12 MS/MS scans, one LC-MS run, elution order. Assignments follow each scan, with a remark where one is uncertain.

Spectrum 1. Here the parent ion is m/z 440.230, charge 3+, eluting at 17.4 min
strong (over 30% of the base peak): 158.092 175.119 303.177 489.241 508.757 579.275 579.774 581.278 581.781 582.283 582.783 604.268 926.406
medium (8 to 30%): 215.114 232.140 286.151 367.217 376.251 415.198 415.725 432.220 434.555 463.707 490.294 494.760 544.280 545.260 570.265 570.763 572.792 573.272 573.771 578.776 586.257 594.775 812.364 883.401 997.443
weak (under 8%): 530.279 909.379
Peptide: (+304.21)-ANS(-18.01)RDGEAGR (0.85)
Elemental formula: C46[13C]7H88N18[15N]2O19
Species: Homo sapiens
Peaks accounted for: y5 = 489.241 | y3 = 303.177 | y1 = 175.119 | y6 = 604.268 | y1-NH3 = 158.092 | y9-NH3 = 926.406 | b7++ = 508.757 | b1 = 376.251 | y2-NH3 = 215.114 | y8-NH3 = 812.364 | b2 = 490.294 | b9++ = 572.792 | y9-NH3++ = 463.707 | y2 = 232.140 | y8++ = 415.198 | b8++ = 544.280 | y6-H2O = 586.257 | y3-NH3 = 286.151 | b5++ = 415.725 | precursor-NH3+++ = 434.555 | y4 = 432.220

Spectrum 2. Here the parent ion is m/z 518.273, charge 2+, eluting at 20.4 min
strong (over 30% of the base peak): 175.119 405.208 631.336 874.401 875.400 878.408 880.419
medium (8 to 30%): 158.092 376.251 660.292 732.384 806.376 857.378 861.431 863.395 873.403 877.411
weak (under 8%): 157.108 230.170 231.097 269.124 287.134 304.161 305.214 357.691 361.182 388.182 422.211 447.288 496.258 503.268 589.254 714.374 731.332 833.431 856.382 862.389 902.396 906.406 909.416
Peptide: (+304.21)-AAS(-18.01)DTER (0.80); alternatively (+304.21)-AASD(-18.01)TER (0.05)
Species: Homo sapiens
Peaks accounted for for the first candidate: y3 = 405.208 | y1 = 175.119 | b4 = 631.336 | b6 = 861.431 | b5 = 732.384 | b1 = 376.251 | y1-NH3 = 158.092 | y6 = 660.292 | a6 = 833.431 | b2 = 447.288 | y2-NH3 = 287.134 | whole tag = 305.214 | b5-H2O = 714.374 | y3-NH3 = 388.182 | int TE = 231.097 | y2 = 304.161 | y5 = 589.254 | y1-H2O = 157.108

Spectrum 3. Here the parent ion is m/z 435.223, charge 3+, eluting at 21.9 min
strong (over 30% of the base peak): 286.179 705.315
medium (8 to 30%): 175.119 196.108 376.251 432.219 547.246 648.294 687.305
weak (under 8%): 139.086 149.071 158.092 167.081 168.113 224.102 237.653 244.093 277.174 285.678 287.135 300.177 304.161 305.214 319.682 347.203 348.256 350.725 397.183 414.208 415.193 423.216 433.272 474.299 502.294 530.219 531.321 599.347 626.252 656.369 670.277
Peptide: (+304.21)-AGS(-18.01)PGTDQER (0.90)
Elemental formula: C47[13C]7H87N15[15N]2O20
Species: Homo sapiens
Peaks accounted for: y6 = 705.315 | b1 = 376.251 | y3 = 432.219 | y4 = 547.246 | y1 = 175.119 | y6-H2O = 687.305 | y5 = 648.294 | b5 = 656.369 | a3 = 474.299 | a1 = 348.256 | y3-NH3 = 415.193 | whole tag = 305.214 | b2 = 433.272 | y2 = 304.161 | y1-NH3 = 158.092 | int S(-18.01)P-CO = 139.086 | int S(-18.01)P = 167.081 | b3 = 502.294 | b4 = 599.347 | y3-H2O = 414.208 | y4-NH3 = 530.219 | y2-NH3 = 287.135 | int S(-18.01)P-H2O = 149.071 | int GS(-18.01)P = 224.102 | int DQ = 244.093

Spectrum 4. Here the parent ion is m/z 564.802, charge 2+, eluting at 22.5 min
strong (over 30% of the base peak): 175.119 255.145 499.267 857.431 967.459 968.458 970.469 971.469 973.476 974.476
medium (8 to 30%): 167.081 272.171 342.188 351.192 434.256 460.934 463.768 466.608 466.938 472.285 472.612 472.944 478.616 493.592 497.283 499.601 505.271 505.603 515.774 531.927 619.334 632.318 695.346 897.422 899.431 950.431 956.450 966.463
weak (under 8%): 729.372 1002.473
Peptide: (+304.21)-EES(-18.01)PQPR (0.85)
Elemental formula: C42[13C]7H78N12[15N]2O16
Species: Homo sapiens
Peaks accounted for: b5 = 857.431 | y2-NH3 = 255.145 | y1 = 175.119 | y2 = 272.171 | y6 = 695.346 | b1 = 434.256 | y4 = 497.283 | b3 = 632.318 | b4 = 729.372

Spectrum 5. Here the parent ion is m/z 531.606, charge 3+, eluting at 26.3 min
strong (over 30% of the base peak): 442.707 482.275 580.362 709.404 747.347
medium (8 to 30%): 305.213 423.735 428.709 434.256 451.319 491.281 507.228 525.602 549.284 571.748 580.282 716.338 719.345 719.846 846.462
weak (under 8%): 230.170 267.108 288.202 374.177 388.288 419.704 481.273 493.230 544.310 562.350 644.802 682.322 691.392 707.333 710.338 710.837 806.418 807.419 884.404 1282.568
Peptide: (+304.21)-EDT(-18.01)DHEEK(+304.21) (0.75); alternatively (+304.21)-EDTD(-18.01)HEEK(+304.21) (0.15)
Species: Homo sapiens
Peaks accounted for for the first candidate: b4 = 747.347 | y2 = 580.362 | y3 = 709.404 | b5++ = 442.707 | y1 = 451.319 | b6++ = 507.228 | y4++ = 423.735 | precursor-H2O+++ = 525.602 | b2 = 549.284 | b7++ = 571.748 | b1 = 434.256 | whole tag = 305.213 | y7++ = 580.282 | y4 = 846.462 | b5 = 884.404 | y3-H2O = 691.392 | y2-H2O = 562.350 | int HE = 267.108

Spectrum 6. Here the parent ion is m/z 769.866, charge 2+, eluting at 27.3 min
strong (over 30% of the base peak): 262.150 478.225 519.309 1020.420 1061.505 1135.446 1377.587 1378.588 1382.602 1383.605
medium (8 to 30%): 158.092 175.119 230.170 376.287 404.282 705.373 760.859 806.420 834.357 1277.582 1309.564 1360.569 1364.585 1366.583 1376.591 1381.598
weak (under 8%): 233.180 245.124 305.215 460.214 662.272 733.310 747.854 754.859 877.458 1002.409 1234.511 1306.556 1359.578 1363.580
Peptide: (+304.21)-VDGETAS(-18.01)DSESR (0.80); alternatively (+304.21)-VDGETASD(-18.01)SESR (0.05)
Species: Homo sapiens
Peaks accounted for for the first candidate: y10 = 1020.420 | y4 = 478.225 | y2 = 262.150 | b2 = 519.309 | b8 = 1061.505 | y11 = 1135.446 | y8 = 834.357 | b1 = 404.282 | precursor-H2O++ = 760.859 | y1 = 175.119 | b4 = 705.373 | b10 = 1277.582 | b5 = 806.420 | y1-NH3 = 158.092 | a1 = 376.287 | y2-NH3 = 245.124 | y6 = 662.272 | y7 = 733.310 | y4-H2O = 460.214 | y10-H2O = 1002.409 | b6 = 877.458 | whole tag = 305.215

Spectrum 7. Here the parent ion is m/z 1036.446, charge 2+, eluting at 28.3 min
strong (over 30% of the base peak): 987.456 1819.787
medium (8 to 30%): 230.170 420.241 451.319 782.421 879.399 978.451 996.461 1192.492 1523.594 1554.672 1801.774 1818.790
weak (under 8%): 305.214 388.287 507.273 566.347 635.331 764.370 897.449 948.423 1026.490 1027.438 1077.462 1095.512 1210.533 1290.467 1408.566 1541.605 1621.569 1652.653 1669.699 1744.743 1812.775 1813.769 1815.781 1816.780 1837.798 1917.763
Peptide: (+304.21)-N(+0.98)S(+79.97)QEDSEDSEDK(+304.21) (0.80)
Peaks accounted for: precursor-H3PO4++ = 987.456 | b1 = 420.241 | y1 = 451.319 | y4 = 782.421 | b11-H3PO4 = 1523.594 | b8-H3PO4 = 1192.492 | y11-H3PO4 = 1554.672 | y7-H2O = 1095.512 | whole tag = 305.214 | precursor-H2O++ = 1027.438 | y8-H2O = 1210.533 | y2 = 566.347 | b6-H3PO4 = 948.423 | y5 = 897.449 | b7-H3PO4 = 1077.462 | y6 = 1026.490 | b8 = 1290.467 | b11 = 1621.569 | y11 = 1652.653 | b10-H3PO4 = 1408.566

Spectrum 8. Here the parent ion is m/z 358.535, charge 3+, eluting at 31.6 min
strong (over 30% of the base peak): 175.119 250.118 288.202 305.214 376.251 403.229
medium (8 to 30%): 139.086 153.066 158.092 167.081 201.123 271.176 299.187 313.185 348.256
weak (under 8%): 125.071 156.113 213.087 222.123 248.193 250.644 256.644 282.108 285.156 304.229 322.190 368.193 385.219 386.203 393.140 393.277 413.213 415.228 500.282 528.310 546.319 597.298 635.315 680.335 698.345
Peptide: (+304.21)-AES(-18.01)PDLR (0.90)
Elemental formula: C40[13C]7H77N11[15N]2O15
Species: Homo sapiens
Peaks accounted for: y2 = 288.202 | b1 = 376.251 | y1 = 175.119 | whole tag = 305.214 | y3 = 403.229 | a1 = 348.256 | int S(-18.01)P = 167.081 | y1-NH3 = 158.092 | int S(-18.01)P-CO = 139.086 | y2-NH3 = 271.176 | y6-H2O = 680.335 | y3-NH3 = 386.203 | y6 = 698.345 | y4 = 500.282 | y4++ = 250.644 | y3-H2O = 385.219 | int PD = 213.087 | int S(-18.01)PD = 282.108 | y5++ = 285.156 | a3 = 546.319

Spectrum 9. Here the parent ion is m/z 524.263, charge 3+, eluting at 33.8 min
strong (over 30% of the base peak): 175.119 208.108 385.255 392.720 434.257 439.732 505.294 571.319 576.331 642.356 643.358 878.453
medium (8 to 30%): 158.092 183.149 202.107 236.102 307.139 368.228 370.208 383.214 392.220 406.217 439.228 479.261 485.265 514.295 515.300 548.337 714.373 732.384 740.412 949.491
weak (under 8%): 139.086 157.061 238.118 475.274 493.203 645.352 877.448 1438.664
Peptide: (+304.21)-EAASS(+79.97)PAGEPLR isolated at M+2 (0.75); alternatively (+304.21)-EAAS(+79.97)SPAGEPLR isolated at M+2 (0.25)
Species: Homo sapiens
Peaks accounted for for the first candidate: b2 = 505.294 | b3 = 576.331 | y5 = 571.319 | y6 isotope = 643.358 | y6 = 642.356 | y3 = 385.255 | y1 = 175.119 | b1 = 434.257 | b5-H3PO4 = 732.384 | y7++ = 370.208 | y1-NH3 = 158.092 | a3 = 548.337 | y4 isotope = 515.300 | y4 = 514.295 | y3-NH3 = 368.228 | b4-H2O = 645.352

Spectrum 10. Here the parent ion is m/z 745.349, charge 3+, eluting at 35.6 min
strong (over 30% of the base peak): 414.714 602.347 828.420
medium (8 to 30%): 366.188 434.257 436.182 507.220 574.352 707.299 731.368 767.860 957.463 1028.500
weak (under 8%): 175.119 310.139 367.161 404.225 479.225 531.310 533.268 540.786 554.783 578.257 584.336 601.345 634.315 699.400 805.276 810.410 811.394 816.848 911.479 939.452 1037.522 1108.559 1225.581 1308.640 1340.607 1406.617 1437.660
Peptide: (+304.21)-EPAPPN(+0.98)GS(+79.97)AAEPPTEAASR (0.90)
Elemental formula: C85[13C]7H146N23[15N]2O37P
Species: Homo sapiens
Peaks accounted for: b3 = 602.347 | y8 = 828.420 | y8++ = 414.714 | b1 = 434.257 | y7 = 731.368 | y9 = 957.463 | y16-H3PO4++ = 767.860 | a3 = 574.352 | y10 = 1028.500 | y7++ = 366.188 | b11-H3PO4 = 1308.640 | int PPN(+0.98) = 310.139 | y4 = 404.225 | y6 = 634.315 | y15-H3PO4 = 1437.660 | b6 = 911.479 | b2 = 531.310 | int PPN(+0.98)G = 367.161 | y16++ = 816.848 | y8-NH3 = 811.394 | y5 = 533.268 | y9-H2O = 939.452 | y13-H3PO4 = 1225.581 | y1 = 175.119 | b4 = 699.400 | b8-H3PO4 = 1037.522 | b3-H2O = 584.336 | y8-H2O = 810.410 | b11 = 1406.617 | y14-H3PO4 = 1340.607 | b9-H3PO4 = 1108.559

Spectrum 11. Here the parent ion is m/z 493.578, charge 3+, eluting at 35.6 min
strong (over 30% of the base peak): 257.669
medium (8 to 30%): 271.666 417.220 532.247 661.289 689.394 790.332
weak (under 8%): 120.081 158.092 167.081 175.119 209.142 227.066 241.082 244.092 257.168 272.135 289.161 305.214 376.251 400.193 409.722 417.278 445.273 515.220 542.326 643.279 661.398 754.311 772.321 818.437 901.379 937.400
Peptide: (+304.21)-AS(-18.01)PFEEDQNR (0.90)
Elemental formula: C57[13C]7H96N16[15N]2O22
Species: Homo sapiens
Peaks accounted for: y6 = 790.332 | y5 = 661.289 | y3 = 417.220 | b4 = 689.394 | y4 = 532.247 | y6-H2O = 772.321 | b3 = 542.326 | y7 = 937.400 | a2 = 417.278 | y1 = 175.119 | imm(F) = 120.081 | a4 = 661.398 | y3-NH3 = 400.193 | y5-H2O = 643.279 | y2 = 289.161 | b5 = 818.437 | whole tag = 305.214 | b2 = 445.273 | y2-NH3 = 272.135 | b1 = 376.251 | y4-NH3 = 515.220 | int S(-18.01)P = 167.081 | y1-NH3 = 158.092 | int DQ = 244.092

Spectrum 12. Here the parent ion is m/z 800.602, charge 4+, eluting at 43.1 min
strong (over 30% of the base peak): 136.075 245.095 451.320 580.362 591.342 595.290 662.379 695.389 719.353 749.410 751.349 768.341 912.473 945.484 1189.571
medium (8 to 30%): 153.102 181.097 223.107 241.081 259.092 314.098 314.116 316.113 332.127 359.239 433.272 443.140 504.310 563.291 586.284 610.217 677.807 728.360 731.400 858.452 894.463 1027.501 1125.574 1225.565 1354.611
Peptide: (+304.21)-QASASYDS(+79.97)EEEEEGLPM(+15.99)SYDEK(+304.21) isolated at M+1 (0.99)
Elemental formula: C119[13C]14H203N26[15N]4O56PS
Species: Homo sapiens
Peaks accounted for: y7++ = 595.290 | y3 = 695.389 | b5 = 749.410 | y5 = 945.484 | b4 = 662.379 | imm(Y) = 136.075 | int PM(+15.99) = 245.095 | y1 = 451.320 | y2 = 580.362 | b6 = 912.473 | y7 = 1189.571 | b3 = 591.342 | b1 = 433.272 | y7-CH4SO++ = 563.291 | b5-H2O = 731.400 | y4 = 858.452 | int EE-H2O = 241.081 | y7-CH4SO = 1125.574 | b2 = 504.310 | b6-H2O = 894.463 | int EE = 259.092 | b7 = 1027.501 | b9-H3PO4 = 1225.565 | int PM(+15.99)SYD = 610.217 | int PM(+15.99)S = 332.127 | y7-H2O++ = 586.284 | int PM(+15.99)S-H2O = 314.116 | int EEG = 316.113 | b10-H3PO4 = 1354.611

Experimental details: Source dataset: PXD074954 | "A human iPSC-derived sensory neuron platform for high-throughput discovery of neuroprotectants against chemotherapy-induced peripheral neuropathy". organism=Homo sapiens. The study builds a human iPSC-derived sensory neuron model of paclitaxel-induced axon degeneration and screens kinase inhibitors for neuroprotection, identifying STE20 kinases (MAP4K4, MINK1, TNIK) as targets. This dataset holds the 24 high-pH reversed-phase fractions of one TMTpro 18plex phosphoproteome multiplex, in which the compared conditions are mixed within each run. Conditions of this sample: run type: fraction series; extract: Fe-NTA phosphopeptide enrichment; fraction: 17. The proteins had been digested by trypsin. Acquired on Orbitrap Ascend with HCD.